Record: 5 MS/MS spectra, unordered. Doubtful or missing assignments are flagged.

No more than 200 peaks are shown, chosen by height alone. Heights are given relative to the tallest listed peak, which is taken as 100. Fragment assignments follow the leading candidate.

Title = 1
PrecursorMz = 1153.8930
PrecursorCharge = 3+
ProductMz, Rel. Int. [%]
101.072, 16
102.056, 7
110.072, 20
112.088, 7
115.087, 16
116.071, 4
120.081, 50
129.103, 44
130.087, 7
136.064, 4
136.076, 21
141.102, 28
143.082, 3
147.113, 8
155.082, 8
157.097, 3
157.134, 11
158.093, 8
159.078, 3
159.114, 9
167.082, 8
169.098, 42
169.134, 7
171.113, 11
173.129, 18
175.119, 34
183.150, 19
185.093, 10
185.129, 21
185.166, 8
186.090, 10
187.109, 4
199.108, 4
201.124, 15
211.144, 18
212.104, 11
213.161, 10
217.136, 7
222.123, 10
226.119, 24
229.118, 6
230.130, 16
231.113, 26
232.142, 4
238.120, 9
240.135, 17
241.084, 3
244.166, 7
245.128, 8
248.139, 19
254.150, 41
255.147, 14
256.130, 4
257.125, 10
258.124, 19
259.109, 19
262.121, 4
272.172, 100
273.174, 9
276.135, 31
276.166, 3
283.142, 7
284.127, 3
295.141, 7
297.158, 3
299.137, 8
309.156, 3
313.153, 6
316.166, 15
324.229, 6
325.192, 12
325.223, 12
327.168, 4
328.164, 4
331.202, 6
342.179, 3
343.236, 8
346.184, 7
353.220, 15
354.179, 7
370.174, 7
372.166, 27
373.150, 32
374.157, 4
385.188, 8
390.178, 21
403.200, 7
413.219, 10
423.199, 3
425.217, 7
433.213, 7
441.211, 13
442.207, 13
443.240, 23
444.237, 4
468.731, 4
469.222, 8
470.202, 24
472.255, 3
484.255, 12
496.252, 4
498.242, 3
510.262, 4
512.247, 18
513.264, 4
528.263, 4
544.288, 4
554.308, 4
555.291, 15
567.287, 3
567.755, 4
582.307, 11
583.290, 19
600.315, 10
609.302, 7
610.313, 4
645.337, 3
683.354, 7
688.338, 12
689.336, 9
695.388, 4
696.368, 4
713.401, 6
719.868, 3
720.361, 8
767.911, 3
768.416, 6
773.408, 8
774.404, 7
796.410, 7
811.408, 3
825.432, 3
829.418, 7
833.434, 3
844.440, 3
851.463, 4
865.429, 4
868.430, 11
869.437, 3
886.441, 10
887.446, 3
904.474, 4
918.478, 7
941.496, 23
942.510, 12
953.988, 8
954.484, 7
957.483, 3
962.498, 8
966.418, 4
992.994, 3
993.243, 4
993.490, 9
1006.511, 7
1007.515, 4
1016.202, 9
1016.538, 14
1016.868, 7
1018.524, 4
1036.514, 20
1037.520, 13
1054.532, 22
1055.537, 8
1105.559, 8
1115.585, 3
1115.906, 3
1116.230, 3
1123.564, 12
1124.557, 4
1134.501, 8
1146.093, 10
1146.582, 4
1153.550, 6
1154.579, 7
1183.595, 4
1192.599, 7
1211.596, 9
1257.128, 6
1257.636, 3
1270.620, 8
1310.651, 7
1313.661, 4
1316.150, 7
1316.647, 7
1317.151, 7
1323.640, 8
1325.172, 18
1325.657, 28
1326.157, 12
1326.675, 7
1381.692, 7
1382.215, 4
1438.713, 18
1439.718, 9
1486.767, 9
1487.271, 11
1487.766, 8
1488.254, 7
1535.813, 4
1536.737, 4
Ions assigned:
* 175.119 = y1+ +R
* 272.172 = y2+ +P
* 645.337 = y6+
* 829.418 = y8+ +PS
* 886.441 = y9+ +G
* 957.483 = y10+ +A
* 1054.532 = y11+ +P
* 276.135 = b2+ +QF
* 390.178 = b3+ +N
* 600.315 = b5+ +PL
* 713.401 = b6+ +I
* 962.498 = b17++
* 158.093 = y1-NH3+
* 255.147 = y2-NH3+
* 342.179 = y3-NH3+
* 811.408 = y8-H2O+
* 868.430 = y9-H2O+
* 1036.514 = y11-H2O+
* 1270.620 = y13-H3PO4+
* 1438.713 = y15-H3PO4+
* 1381.692 = y27-H3PO4++
* 1486.767 = y29-H3PO4++
* 258.124 = b2-H2O+
* 259.109 = b2-NH3+
* 372.166 = b3-H2O+
* 373.150 = b3-NH3+
* 469.222 = b4-H2O+
* 470.202 = b4-NH3+
* 582.307 = b5-H2O+
* 583.290 = b5-NH3+
* 695.388 = b6-H2O+
* 696.368 = b6-NH3+
* 833.434 = b7-NH3+
* 796.410 = b14-NH3++
* 844.440 = b15-H2O++
* 953.988 = b17-NH3++
* 101.072 = a1+
* 248.139 = a2+
* 141.102 = int AP-CO
* 155.082 = int PG
* 157.097 = int PS-CO
* 159.078 = int AS
* 167.082 = int PS-H2O
* 169.098 = int AP
* 171.113 = int TP-CO
* 183.150 = int PL-CO
* 185.093 = int PS
* 199.108 = int TP
* 211.144 = int PL
* 212.104 = int NP
* 217.136 = int PF-CO
* 226.119 = int PGA
* 240.135 = int APA
* 245.128 = int PF
* 262.121 = int FN
* 295.141 = int PSQ-H2O
* 313.153 = int PSQ
* 316.166 = int PFA
* 324.229 = int PLI
* 327.168 = int PGAT
* 370.174 = int GPSQ
* 413.219 = int PFAP
* 472.255 = int FNPL
* 484.255 = int PFAPA
* 102.056 = immonium E
* 110.072 = immonium H
* 112.088 = immonium R-NH3
* 120.081 = immonium F
* 273.174 = y2+ isotope
* 374.157 = b3-NH3+ isotope
* 869.437 = y9-H2O+ isotope
* 887.446 = y9+ isotope
* 954.484 = b17-NH3++ isotope
* 1037.520 = y11-H2O+ isotope
* 1055.537 = y11+ isotope
* 1439.718 = y15-H3PO4+ isotope
* 1487.271 = y29-H3PO4++ isotope
* 1487.766 = y29-H3PO4++ 2nd isotope
Hits:
1. QFNPLIHEFRPGATPFAPAFS(ph)PAGPSQASSPR (confidence 75%)
2. QFNPLIHEFRPGATPFAPAFSPAGPSQASS(ph)PR (confidence 10%)
3. something else (confidence 15%)
The site of the modification is ambiguous.
From protein: LsmAD domain-containing protein (NCU05400, Q1K8R9)
Location: 669-700

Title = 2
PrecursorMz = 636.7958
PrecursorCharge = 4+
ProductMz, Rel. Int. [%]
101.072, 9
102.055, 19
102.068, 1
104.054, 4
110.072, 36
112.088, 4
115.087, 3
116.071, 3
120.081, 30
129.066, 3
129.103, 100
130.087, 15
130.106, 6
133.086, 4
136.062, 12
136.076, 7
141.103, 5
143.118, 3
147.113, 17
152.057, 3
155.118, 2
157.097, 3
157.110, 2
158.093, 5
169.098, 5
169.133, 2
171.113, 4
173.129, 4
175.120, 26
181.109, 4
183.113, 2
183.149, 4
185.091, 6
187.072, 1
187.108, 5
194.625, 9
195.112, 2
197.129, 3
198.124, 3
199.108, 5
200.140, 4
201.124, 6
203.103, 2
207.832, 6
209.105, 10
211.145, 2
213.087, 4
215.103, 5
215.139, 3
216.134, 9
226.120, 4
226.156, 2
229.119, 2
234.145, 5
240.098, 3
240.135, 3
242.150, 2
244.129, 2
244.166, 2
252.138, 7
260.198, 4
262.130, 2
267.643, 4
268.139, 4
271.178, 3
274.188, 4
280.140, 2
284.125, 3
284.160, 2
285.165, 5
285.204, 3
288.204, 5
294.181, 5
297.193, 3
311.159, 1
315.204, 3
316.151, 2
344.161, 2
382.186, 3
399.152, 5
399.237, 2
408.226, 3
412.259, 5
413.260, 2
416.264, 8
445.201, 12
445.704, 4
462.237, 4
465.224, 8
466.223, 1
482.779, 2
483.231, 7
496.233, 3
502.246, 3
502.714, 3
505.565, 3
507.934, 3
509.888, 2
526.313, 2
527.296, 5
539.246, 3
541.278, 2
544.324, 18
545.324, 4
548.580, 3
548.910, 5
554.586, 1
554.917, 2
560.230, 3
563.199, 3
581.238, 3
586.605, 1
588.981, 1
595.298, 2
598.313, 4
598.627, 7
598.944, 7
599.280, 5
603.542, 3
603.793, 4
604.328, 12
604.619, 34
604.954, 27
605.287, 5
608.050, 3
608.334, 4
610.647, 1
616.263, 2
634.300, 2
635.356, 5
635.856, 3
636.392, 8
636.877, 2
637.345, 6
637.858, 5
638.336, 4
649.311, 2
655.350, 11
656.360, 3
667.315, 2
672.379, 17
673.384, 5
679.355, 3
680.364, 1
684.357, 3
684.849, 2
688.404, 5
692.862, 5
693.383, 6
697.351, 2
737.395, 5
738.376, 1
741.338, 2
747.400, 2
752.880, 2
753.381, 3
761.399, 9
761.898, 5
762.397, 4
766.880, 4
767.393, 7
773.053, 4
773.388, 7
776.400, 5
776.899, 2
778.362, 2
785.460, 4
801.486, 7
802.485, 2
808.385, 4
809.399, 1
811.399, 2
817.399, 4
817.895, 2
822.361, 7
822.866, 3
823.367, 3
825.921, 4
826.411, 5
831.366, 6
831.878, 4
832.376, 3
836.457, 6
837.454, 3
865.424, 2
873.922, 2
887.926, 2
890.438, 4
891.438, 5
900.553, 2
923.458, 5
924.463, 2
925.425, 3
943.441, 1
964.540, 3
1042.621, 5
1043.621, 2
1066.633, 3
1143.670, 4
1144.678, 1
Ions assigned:
* 175.120 = y1+ +R
* 288.204 = y2+ +L
* 416.264 = y3+ +Q
* 544.324 = y4+ +Q
* 672.379 = y5+ +Q
* 785.460 = y6+ +L
* 692.862 = y11++
* 761.399 = y12++ +H
* 507.934 = y12+++
* 825.921 = y13++ +E
* 890.438 = y14++ +E
* 187.072 = b2+ +EG
* 157.110 = y1-H2O+
* 158.093 = y1-NH3+
* 271.178 = y2-NH3+
* 399.237 = y3-NH3+
* 526.313 = y4-H2O+
* 527.296 = y4-NH3+
* 655.350 = y5-NH3+
* 684.357 = y11-NH3++
* 752.880 = y12-NH3++
* 817.399 = y13-NH3++
* 382.186 = b4-H2O+
* 483.231 = b5-H3PO4+
* 563.199 = b5-H2O+
* 667.315 = b7-H3PO4+
* 831.366 = b15-H3PO4++
* 887.926 = b16-H3PO4++
* 102.055 = a1+
* 101.072 = immonium Q
* 110.072 = immonium H
* 112.088 = immonium R-NH3
* 545.324 = y4+ isotope
* 673.384 = y5+ isotope
* 761.898 = y12++ isotope
* 762.397 = y12++ 2nd isotope
* 817.895 = y13-NH3++ isotope
Hits:
1. EGGRT(ph)PSEEHDRAQELQQQLR (confidence 90%)
2. EGGRTPS(ph)EEHDRAQELQQQLR (confidence 10%)
The site of the modification is ambiguous.
Matched intensity: 24%
Bonds covered: 11 of 20
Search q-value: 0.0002
From protein: Uncharacterized protein (NCU05718, U9W2V6)
Location: 222-242

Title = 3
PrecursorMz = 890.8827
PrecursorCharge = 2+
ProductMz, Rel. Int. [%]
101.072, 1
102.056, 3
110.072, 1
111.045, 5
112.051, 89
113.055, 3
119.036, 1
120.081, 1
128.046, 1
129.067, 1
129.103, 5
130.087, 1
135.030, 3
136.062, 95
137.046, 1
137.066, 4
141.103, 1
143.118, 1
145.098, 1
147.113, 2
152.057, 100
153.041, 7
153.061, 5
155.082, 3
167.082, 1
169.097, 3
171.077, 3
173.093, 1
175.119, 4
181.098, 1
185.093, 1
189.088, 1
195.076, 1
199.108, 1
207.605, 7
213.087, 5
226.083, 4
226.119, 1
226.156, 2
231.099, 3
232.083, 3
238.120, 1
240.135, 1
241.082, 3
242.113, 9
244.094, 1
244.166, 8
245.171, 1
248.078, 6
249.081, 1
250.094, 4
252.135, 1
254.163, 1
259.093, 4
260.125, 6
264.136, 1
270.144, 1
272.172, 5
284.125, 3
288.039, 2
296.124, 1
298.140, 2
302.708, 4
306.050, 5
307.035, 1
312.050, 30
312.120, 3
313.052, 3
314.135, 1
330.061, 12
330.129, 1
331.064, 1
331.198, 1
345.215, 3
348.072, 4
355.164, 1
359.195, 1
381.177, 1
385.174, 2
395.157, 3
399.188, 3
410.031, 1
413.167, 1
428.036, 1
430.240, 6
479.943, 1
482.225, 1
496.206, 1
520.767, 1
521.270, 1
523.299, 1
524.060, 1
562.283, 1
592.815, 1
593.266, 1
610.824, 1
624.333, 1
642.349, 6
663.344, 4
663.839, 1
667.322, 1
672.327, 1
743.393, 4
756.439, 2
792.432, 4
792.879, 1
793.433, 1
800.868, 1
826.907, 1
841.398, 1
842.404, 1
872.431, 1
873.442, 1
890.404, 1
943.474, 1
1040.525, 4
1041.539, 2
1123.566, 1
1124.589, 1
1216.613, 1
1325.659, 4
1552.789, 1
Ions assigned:
* 147.113 = y1+ +K
* 244.166 = y2+ +P
* 345.215 = y3+ +T
* 642.349 = y6+ +PAE
* 743.393 = y7+ +T
* 872.431 = y8+ +E
* 943.474 = y9+ +A
* 1040.525 = y10+ +P
* 520.767 = y10++
* 259.093 = b2+ +EE
* 330.129 = b3+ +A
* 129.103 = y1-H2O+
* 130.087 = y1-NH3+
* 226.156 = y2-H2O+
* 624.333 = y6-H2O+
* 1123.566 = y11-H3PO4+
* 562.283 = y11-H3PO4++
* 241.082 = b2-H2O+
* 312.120 = b3-H2O+
* 413.167 = b4-H2O+
* 102.056 = a1+
* 231.099 = a2+
* 245.171 = y2+ isotope
* 521.270 = y10++ isotope
* 873.442 = y8+ isotope
Hits:
1. EEATET(ph)PAETPAETPK (confidence 80%)
2. EEAT(ph)ETPAETPAETPK (confidence 10%)
The site of the modification is ambiguous.
From protein: Methyltransferase (NCU05301, Q7S8Z9)
Location: 591-606

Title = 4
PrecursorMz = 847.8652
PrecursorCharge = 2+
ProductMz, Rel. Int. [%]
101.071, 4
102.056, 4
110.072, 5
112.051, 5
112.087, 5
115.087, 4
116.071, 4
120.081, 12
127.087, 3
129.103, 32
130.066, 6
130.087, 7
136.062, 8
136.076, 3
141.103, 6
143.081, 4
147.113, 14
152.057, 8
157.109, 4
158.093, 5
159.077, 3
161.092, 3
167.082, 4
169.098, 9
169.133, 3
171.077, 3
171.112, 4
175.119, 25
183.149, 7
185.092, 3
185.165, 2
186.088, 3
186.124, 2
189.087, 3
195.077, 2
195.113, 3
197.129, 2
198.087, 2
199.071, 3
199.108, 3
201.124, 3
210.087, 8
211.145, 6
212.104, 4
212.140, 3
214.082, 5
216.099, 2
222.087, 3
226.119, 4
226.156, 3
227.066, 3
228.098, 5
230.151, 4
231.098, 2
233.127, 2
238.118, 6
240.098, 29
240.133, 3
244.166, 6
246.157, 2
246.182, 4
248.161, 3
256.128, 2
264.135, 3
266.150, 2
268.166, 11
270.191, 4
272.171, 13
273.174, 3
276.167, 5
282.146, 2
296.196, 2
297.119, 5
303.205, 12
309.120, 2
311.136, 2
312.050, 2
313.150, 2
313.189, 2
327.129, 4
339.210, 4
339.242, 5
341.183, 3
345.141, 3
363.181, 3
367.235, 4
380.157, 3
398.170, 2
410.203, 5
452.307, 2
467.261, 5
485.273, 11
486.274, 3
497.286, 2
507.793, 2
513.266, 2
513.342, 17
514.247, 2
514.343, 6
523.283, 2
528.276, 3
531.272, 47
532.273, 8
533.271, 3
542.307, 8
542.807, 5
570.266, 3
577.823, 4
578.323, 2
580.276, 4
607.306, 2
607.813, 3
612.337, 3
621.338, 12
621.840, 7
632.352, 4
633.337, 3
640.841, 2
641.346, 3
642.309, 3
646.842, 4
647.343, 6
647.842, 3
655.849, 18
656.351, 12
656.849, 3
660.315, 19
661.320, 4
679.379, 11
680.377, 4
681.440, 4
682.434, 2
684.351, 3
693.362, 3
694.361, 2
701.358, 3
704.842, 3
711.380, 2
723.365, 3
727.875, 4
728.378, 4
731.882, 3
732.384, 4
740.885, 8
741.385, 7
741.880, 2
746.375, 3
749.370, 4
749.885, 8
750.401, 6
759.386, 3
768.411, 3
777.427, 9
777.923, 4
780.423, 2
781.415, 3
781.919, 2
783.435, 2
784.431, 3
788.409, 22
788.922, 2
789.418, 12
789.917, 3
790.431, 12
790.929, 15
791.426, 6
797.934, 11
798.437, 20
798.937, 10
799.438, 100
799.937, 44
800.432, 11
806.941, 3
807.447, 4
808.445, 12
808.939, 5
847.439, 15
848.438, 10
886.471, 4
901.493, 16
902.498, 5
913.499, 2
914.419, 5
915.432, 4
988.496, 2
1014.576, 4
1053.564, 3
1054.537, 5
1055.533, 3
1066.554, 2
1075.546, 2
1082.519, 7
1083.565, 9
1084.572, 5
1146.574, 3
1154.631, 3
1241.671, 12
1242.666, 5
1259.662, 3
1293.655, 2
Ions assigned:
* 175.119 = y1+ +R
* 363.181 = y3+ +GM
* 531.272 = y5+ +PA
* 660.315 = y6+ +E
* 788.409 = y7+ +K
* 901.493 = y8+ +L
* 1014.576 = y9+ +L
* 507.793 = y9++
* 189.087 = b2+ +ST
* 157.109 = y1-H2O+
* 158.093 = y1-NH3+
* 514.247 = y5-NH3+
* 642.309 = y6-H2O+
* 542.307 = y10-H3PO4++
* 1154.631 = y11-H3PO4+
* 577.823 = y11-H3PO4++
* 1241.671 = y12-H3PO4+
* 621.338 = y12-H3PO4++
* 704.842 = y13-H3PO4++
* 171.077 = b2-H2O+
* 345.141 = b4-H3PO4+
* 161.092 = a2+
* 226.119 = int PAG
* 102.056 = immonium E
* 112.087 = immonium R-NH3
* 532.273 = y5+ isotope
* 542.807 = y10-H3PO4++ isotope
* 578.323 = y11-H3PO4++ isotope
* 621.840 = y12-H3PO4++ isotope
* 661.320 = y6+ isotope
* 789.418 = y7+ isotope
* 902.498 = y8+ isotope
* 1242.666 = y12-H3PO4+ isotope
Hits:
1. STS(ph)SAS(ph)LLKEPAGMR (confidence 80%)
2. S(ph)TSSAS(ph)LLKEPAGMR (confidence 10%)
The site of the modification is ambiguous.
From protein: Protein phosphatase type 1 complex subunit Hex2/Reg1 (NCU09310, V5IQL7)
Location: 518-532

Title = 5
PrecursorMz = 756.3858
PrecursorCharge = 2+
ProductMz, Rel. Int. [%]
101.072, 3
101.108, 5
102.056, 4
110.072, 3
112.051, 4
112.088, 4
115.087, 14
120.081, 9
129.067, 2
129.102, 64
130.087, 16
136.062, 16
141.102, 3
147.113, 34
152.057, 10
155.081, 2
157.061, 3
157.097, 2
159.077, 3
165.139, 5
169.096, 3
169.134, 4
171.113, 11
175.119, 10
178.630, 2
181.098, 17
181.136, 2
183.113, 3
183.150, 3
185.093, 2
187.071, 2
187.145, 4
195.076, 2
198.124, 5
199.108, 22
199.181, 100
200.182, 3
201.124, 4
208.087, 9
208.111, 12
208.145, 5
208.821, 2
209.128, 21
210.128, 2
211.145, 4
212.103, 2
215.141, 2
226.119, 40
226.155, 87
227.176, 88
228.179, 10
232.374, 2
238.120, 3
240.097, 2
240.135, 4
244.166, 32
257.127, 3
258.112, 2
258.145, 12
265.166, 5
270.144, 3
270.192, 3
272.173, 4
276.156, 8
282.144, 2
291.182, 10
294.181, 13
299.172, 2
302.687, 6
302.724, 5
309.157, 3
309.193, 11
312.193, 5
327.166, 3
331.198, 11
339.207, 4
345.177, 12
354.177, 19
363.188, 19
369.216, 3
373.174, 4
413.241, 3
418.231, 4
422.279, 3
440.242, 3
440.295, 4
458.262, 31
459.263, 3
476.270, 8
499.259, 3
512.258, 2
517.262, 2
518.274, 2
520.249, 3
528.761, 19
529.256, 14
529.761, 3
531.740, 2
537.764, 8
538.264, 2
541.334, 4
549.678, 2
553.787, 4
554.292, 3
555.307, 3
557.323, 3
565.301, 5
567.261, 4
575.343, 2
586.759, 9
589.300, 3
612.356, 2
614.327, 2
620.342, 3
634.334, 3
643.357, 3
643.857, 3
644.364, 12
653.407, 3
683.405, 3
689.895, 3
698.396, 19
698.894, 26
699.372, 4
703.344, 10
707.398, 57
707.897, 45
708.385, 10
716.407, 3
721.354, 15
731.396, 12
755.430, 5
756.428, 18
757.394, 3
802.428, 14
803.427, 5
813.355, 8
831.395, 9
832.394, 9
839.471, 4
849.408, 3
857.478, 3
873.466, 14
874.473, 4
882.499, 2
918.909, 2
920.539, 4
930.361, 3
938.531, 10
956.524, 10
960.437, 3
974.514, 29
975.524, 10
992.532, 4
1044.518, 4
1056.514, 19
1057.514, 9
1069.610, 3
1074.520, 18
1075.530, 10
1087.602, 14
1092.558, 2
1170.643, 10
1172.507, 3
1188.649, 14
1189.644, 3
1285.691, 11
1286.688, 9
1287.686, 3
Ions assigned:
* 147.113 = y1+ +K
* 276.156 = y2+ +E
* 363.188 = y3+ +S
* 476.270 = y4+ +I
* 575.343 = y5+ +V
* 226.155 = b2+ +KP
* 541.334 = b5+ +TIT
* 683.405 = b7+ +AA
* 129.102 = y1-H2O+
* 130.087 = y1-NH3+
* 258.145 = y2-H2O+
* 345.177 = y3-H2O+
* 458.262 = y4-H2O+
* 644.364 = y6-H3PO4+
* 731.396 = y7-H3PO4+
* 802.428 = y8-H3PO4+
* 873.466 = y9-H3PO4+
* 974.514 = y10-H3PO4+
* 1087.602 = y11-H3PO4+
* 1188.649 = y12-H3PO4+
* 1285.691 = y13-H3PO4+
* 643.357 = y13-H3PO4++
* 208.145 = b2-H2O+
* 209.128 = b2-NH3+
* 309.193 = b3-H2O+
* 422.279 = b4-H2O+
* 839.471 = b9-H3PO4+
* 938.531 = b10-H3PO4+
* 101.108 = a1+
* 707.398 = parent-H3PO4++
* 294.181 = int PTI-H2O
* 312.193 = int PTI
* 413.241 = int PTIT
* 102.056 = immonium E
* 459.263 = y4-H2O+ isotope
* 643.857 = y13-H3PO4++ isotope
* 707.897 = parent-H3PO4++ isotope
* 803.427 = y8-H3PO4+ isotope
* 874.473 = y9-H3PO4+ isotope
* 975.524 = y10-H3PO4+ isotope
* 1189.644 = y12-H3PO4+ isotope
* 1286.688 = y13-H3PO4+ isotope
* 1287.686 = y13-H3PO4+ 2nd isotope
Hits:
1. KPTITAASS(ph)VISEK (confidence 70%)
2. KPTITAAS(ph)SVISEK (confidence 20%)
3. KPTITAASSVIS(ph)EK (confidence 5%)
The site of the modification is ambiguous.
From protein: Uncharacterized protein (NCU07747, Q7S1T1)
Location: 109-122

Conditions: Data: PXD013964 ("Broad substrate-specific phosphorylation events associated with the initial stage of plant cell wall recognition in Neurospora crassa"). The sample derives from Neurospora crassa. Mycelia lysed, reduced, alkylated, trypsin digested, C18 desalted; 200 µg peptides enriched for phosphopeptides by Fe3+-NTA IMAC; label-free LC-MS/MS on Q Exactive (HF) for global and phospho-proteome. The sample was digested using trypsin.